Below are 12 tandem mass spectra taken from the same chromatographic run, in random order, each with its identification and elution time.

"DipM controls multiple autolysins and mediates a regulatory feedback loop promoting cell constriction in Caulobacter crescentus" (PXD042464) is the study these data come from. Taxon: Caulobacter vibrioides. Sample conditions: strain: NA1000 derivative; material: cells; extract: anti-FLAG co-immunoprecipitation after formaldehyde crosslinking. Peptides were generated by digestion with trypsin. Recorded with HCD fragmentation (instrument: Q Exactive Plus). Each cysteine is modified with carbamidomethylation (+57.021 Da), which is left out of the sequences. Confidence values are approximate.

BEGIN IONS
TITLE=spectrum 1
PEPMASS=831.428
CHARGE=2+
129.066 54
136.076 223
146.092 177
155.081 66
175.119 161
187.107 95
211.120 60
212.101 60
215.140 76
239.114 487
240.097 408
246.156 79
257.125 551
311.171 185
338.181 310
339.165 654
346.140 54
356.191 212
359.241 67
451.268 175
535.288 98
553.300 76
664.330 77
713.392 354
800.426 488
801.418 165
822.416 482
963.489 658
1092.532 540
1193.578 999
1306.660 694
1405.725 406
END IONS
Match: QQVLTEYSPQELAR
Chance of being right: 0.99
Could also be: none close
Identified fragments: y10 1193.578, y11 1306.660, y8 963.489, b3-17 339.165, b2 257.125, y9 1092.532, y7 800.426, b2-18 239.114, p-18^2 822.416, b2-17 240.097, y12 1405.725, y6 713.392, b3-18 338.181, immonium Y 136.076, b3 356.191, b4-18 451.268, y1 175.119, y2 246.156, b5-17 553.300, internal LT 215.140, y3 359.241
tR = 37.3 min

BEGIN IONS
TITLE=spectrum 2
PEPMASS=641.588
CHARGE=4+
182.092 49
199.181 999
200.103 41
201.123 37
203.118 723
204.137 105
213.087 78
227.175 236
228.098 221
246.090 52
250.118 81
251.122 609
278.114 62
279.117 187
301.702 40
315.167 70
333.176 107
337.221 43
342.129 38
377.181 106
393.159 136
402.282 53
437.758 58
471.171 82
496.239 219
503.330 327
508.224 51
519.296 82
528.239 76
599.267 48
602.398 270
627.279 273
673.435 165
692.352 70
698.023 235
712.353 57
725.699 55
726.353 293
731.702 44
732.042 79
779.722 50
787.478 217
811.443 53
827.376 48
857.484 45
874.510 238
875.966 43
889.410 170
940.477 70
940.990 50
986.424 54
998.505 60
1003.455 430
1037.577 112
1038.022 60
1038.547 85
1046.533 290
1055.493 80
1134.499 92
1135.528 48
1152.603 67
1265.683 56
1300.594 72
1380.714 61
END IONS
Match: LIGSTPDEEKLDLDYSNAVTVKR
Chance of being right: 0.99
Could also be: none close
Identified fragments: a2 199.181, y4 503.330, y18^2 1046.533, y5 602.398, y8 874.510, b2 227.175, y18^3 698.023, y7 787.478, y6 673.435, y9 1037.577, internal PDEE 471.171, y19^3 iso1 732.042, internal PD 213.087, y10 1152.603, y12 1380.714, y18-17^2 1038.022, y8^2 437.758, internal PDEEKL 712.353, y11 1265.683, y3 402.282, y14^2 811.443, y21^3 779.722, internal PDEEK 599.267, y8-17 857.484, y19^3 731.702, y15^2 875.966, y6^2 337.221, y5^2 301.702, internal PDE 342.129, internal VT 201.123
Likely interfering peptide: FMNYVMYEGK, charge 2, m/z 641.29; its peaks: b2 279.117, y3 333.176, b3 393.159, y4 496.239, y5 627.279, y6 726.353, y7 889.410, y8 1003.455, y9 1134.499
tR = 38.2 min

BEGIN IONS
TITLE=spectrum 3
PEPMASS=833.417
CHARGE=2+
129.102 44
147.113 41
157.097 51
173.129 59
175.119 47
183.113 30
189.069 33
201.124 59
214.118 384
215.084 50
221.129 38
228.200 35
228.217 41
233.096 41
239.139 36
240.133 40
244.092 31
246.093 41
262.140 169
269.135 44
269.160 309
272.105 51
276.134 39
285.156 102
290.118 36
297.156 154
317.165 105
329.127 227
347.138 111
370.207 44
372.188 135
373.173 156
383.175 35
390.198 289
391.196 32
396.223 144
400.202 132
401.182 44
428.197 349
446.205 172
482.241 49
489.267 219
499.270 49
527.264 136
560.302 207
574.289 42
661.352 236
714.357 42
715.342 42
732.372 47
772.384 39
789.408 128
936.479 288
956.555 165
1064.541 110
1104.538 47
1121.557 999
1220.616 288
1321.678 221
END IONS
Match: VGGMTVGQFQTAVQDK
Chance of being right: 0.99
Could also be: none close
Identified fragments: y10 1121.557, b3 214.118, b5-18 428.197, y3 390.198, y8 936.479, y11 1220.616, y6 661.352, y12 1321.678, y4 489.267, y5 560.302, b5 446.205, y2 262.140, y3-17 373.173, b6-18 527.264, y3-18 372.188, y7 789.408, internal GGMT 347.138, y9 1064.541, internal VGQ 285.156, internal TV 201.124, internal TV-28 173.129, internal GMT-18 272.105, b2 157.097, internal MT-18 215.084, y10-17 1104.538, a2 129.102, internal MT 233.096, y1 147.113, internal GGM 246.093, internal QF 276.134, y7-17 772.384, internal GMT 290.118, internal GM 189.069, internal QD 244.092, internal TV-18 183.113
tR = 36.6 min

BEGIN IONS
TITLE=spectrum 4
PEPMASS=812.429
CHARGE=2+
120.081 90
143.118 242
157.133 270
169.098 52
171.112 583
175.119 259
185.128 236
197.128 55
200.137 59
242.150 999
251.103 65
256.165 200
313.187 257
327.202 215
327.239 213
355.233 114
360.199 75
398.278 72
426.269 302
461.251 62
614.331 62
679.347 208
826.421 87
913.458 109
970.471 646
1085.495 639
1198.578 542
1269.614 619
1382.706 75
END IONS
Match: AVAIALDGSFFATGQR
Chance of being right: 0.99
Could also be: none close
Identified fragments: b3 242.150, y9 970.471, y10 1085.495, y12 1269.614, b2 171.112, y11 1198.578, b5 426.269, internal AI-28 157.133, y1 175.119, a2 143.118, internal AI 185.128, a4 327.239, y6 679.347, internal AIA 256.165, b4 355.233, y8 913.458, immonium F 120.081, y7 826.421, y3 360.199, y13 1382.706, a5 398.278, y4 461.251
tR = 56.8 min

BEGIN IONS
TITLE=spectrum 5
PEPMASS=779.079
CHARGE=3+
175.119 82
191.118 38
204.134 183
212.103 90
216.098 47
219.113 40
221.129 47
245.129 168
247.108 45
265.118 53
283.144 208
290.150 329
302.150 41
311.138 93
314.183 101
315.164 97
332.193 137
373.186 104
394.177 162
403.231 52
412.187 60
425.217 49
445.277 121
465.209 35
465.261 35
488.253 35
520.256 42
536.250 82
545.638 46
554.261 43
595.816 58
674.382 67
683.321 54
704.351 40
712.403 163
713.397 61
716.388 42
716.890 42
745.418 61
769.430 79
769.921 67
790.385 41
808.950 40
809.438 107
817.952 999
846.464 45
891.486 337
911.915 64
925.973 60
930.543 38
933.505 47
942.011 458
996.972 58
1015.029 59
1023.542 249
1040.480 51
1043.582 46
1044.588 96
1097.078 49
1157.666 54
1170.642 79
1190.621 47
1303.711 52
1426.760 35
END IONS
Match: AAFYTFPNPRPGVATATQLQGK
Chance of being right: 0.99
Could also be: none close
Identified fragments: y16^2 817.952, y18^2 942.011, y17^2 891.486, b3 290.150, y19^2 1023.542, internal FY-28 283.144, y2 204.134, internal FP 245.129, y14^2 712.403, internal FYT-18 394.177, y3 332.193, y4 445.277, y16-17^2 809.438, y3-18 314.183, y3-17 315.164, internal FY 311.138, internal PN 212.103, b5-18 536.250, y15^2 769.430, y12 1170.642, y6 674.382, y7 745.418, internal FYT 412.187, y19-17^2 1015.029, b6-18 683.321, internal YT 265.118, y20^2 1097.078, y18-17^2 933.505, y8 846.464, internal YT-18 247.108, b5 554.261, y16-18^2 808.950, internal AF 219.113, internal AF-28 191.118
tR = 42.8 min

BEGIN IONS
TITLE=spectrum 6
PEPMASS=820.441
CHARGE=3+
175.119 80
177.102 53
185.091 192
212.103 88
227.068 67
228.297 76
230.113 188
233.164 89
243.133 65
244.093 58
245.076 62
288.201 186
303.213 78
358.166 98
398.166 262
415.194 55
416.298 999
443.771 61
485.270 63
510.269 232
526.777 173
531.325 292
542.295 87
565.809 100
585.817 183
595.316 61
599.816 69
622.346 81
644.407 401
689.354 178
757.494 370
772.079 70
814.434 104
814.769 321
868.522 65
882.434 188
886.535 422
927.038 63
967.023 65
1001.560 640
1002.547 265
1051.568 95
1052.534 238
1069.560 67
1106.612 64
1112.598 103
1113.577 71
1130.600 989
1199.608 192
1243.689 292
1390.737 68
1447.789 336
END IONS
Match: QTQGLKDQLGFIEDELIDLRK
Chance of being right: 0.99
Could also be: none close
Identified fragments: y3 416.298, y9 1130.600, y8 1001.560, y7 886.535, y5 644.407, y6 757.494, y12 1447.789, p-17^3 814.769, y4 531.325, y10 1243.689, b4-17 398.166, b10-17 1052.534, b5-18 510.269, b11-17 1199.608, b8-17 882.434, b2 230.113, b10-17^2 526.777, p-18^3 814.434, y9-18 1112.598, y9^2 565.809, b3 358.166, y18^2 1051.568, b2-18 212.103, y10^2 622.346, y2 303.213, y9-17 1113.577, b11-18^2 599.816, y11 1390.737, b10 1069.560, internal ED-18 227.068, y7-18 868.522, internal IE 243.133, y19-18^2 1106.612, internal LKDQ 485.270, internal ED 245.076, y7^2 443.771, internal DQ 244.093, b4 415.194
tR = 64.9 min

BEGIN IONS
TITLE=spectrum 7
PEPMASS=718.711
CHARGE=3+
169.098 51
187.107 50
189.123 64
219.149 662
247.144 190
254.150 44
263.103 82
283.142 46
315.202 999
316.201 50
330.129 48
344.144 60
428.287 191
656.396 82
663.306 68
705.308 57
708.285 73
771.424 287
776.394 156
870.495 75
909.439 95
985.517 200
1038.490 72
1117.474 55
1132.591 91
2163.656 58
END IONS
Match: VFYGDKQALFDVDLDIPAK
Chance of being right: 0.99
Could also be: none close
Identified fragments: y3 315.202, a2 219.149, y7 771.424, y9 985.517, y4 428.287, b2 247.144, b8 909.439, y10 1132.591, internal FD 263.103, y6 656.396, y8 870.495, internal DLD 344.144, internal PA 169.098, internal DVD 330.129
tR = 57.4 min

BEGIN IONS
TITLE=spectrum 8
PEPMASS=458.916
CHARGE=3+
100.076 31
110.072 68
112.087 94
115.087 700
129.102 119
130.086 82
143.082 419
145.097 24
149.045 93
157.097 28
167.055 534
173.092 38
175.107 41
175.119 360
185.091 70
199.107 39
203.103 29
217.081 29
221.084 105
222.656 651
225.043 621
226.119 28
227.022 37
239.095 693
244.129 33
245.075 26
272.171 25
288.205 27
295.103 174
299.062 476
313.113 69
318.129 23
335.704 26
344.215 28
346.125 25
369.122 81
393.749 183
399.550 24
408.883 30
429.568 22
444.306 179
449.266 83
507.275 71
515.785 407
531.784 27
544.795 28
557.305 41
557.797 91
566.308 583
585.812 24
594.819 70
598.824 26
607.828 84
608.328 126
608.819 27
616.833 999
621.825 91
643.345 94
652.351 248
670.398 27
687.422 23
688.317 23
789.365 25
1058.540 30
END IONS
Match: AATTDEVKDLRR
Chance of being right: 0.99
Could also be: none close
Identified fragments: y10^2 616.833, a2 115.087, y3^2 222.656, y9^2 566.308, b2 143.082, y8^2 515.785, y1 175.119, y11^2 652.351, y6^2 393.749, y3 444.306, y10-18^2 iso1 608.328, immonium R-17 112.087, y11-18^2 643.345, y9-17^2 557.797, y10-18^2 607.828, y7-18^2 449.266, y8-17^2 507.275, internal TT-18 185.091, y9-18^2 557.305, internal TT-28 175.107, internal AT 173.092, b3 244.129, internal TD 217.081, internal TT 203.103, y5^2 344.215, b3-18 226.119, y5-17 670.398, y5-17^2 335.704, internal DE 245.075, internal TDE 346.125, internal AT-28 145.097, internal TTD 318.129, b7 688.317, y5 687.422
tR = 13.1 min

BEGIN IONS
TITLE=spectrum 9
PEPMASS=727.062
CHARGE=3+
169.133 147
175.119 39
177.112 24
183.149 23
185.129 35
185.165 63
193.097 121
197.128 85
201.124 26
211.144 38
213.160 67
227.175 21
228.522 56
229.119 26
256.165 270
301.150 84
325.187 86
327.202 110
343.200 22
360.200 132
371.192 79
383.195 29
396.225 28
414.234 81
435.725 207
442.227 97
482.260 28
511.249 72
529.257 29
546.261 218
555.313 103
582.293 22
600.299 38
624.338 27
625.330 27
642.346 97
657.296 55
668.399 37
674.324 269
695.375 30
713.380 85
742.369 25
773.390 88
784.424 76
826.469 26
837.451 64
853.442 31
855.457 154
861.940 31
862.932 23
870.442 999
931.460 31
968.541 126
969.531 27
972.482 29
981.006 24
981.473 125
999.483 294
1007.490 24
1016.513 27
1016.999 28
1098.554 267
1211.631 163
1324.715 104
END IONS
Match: AAIASPTTAAIIVEPVQGEGGAR
Chance of being right: 0.99
Could also be: none close
Identified fragments: y9 870.442, y10 999.483, b3 256.165, y7 674.324, y11 1098.554, y6 546.261, y9^2 435.725, y12 1211.631, b10 855.457, internal PV-28 169.133, y4 360.200, b11 968.541, y10-18 981.473, b4 327.202, y13 1324.715, internal PTTAAI 555.313, internal PTTAA 442.227, y8 773.390, internal PVQ 325.187, b8 713.380, internal PV 197.128, b5 414.234, internal PTTA 371.192, b9 784.424, internal PVQGE 511.249, internal IV 213.160, b10-18 837.451, internal IV-28 185.165, y7-17 657.296, y1 175.119, internal AI 185.129, b8-18 695.375, b5-18 396.225, internal VE-28 201.124, internal VE 229.119, internal AIAS 343.200, internal II 227.175
tR = 47.5 min

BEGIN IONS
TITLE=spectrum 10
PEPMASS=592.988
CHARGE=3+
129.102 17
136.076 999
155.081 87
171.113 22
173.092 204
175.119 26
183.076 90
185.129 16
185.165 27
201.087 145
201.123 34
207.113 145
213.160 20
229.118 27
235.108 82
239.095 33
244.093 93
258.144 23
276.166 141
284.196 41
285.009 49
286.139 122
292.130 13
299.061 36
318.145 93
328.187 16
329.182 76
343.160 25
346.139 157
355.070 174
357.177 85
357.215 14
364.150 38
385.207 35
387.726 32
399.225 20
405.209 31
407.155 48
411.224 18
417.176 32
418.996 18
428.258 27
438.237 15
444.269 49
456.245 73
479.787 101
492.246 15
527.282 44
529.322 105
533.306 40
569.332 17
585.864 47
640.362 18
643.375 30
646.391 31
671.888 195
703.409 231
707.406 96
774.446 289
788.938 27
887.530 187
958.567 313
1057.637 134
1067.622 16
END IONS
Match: EAYAGDIVALAGLKETR
Chance of being right: 0.99
Could also be: none close
Identified fragments: immonium Y 136.076, y9 958.567, y7 774.446, y6 703.409, a2 173.092, y13^2 671.888, y8 887.530, b3-18 346.139, internal AY-28 207.113, b2 201.087, y2 276.166, y10 1057.637, internal GDI 286.139, y10^2 529.322, y9^2 479.787, y14^2 707.406, internal AGD 244.093, b2-18 183.076, internal AGDI 357.177, internal AY 235.108, y8^2 444.269, internal YAGD 407.155, y11^2 585.864, internal IVA 284.196, y4 533.306, b3 364.150, internal GDIV 385.207, internal DI-28 201.123, y7^2 387.726, b4-18 417.176, y3 405.209, y5 646.391, y12^2 643.375, internal IV-28 185.165, y15^2 788.938, internal DI 229.118, y1 175.119, internal KE 258.144, internal VA 171.113, internal DIVA 399.225, internal IV 213.160, internal DIV 328.187, internal AL 185.129, internal YAG 292.130
tR = 48.3 min

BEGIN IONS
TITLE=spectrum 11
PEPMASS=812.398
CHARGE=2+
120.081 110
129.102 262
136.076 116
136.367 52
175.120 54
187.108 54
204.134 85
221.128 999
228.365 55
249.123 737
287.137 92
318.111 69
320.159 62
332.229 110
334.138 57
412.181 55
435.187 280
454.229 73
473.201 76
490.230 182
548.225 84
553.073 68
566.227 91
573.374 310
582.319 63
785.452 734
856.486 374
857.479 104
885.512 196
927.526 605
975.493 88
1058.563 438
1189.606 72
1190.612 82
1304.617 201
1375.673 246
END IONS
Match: TFADMMAAPDGALKGK
Chance of being right: 0.99
Could also be: none close
Identified fragments: a2 221.128, b2 249.123, y8 785.452, y10 927.526, y11 1058.563, y9 856.486, y6 573.374, b4 435.187, y1-18 129.102, y14 1375.673, immonium F 120.081, y3 332.229, b5 566.227, y2 204.134, y12 iso1 1190.612, internal PDGAL 454.229, y12 1189.606, internal ADM 318.111, b3 320.159, internal FAD 334.138, y2-17 187.108
tR = 38.9 min

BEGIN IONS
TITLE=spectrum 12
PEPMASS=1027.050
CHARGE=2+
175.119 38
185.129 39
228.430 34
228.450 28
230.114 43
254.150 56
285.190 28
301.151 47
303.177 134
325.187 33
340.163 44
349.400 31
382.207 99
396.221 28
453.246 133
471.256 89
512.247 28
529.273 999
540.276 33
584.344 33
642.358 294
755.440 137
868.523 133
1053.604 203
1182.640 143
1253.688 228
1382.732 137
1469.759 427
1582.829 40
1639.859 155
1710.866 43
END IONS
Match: ALSAAGLSEAEGQLLLPEGAR
Chance of being right: 0.99
Could also be: none close
Identified fragments: y5 529.273, y14 1469.759, y6 642.358, y12 1253.688, y10 1053.604, y16 1639.859, y11 1182.640, y7 755.440, y13 1382.732, y3 303.177, b6-18 453.246, y8 868.523, b6 471.256, b3-18 254.150, internal SAA 230.114, y15 1582.829, b2 185.129, y1 175.119, b7 584.344, b4-18 325.187, b5-18 396.221, y5-17 512.247
tR = 56.2 min